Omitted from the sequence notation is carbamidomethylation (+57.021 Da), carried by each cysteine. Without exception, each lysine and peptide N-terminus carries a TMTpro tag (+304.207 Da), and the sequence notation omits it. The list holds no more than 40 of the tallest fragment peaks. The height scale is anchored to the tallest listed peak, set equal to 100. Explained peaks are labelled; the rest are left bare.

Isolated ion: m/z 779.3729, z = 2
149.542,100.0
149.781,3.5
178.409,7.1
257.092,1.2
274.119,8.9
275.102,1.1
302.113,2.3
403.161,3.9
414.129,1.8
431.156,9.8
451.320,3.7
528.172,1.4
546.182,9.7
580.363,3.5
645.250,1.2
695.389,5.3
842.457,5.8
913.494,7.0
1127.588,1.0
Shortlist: none found

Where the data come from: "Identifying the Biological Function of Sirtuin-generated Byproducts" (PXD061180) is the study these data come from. The sample was prepared from Homo sapiens. Digestion of the proteins employed trypsin. MS instrument: Orbitrap Fusion Lumos | fragmentation: HCD.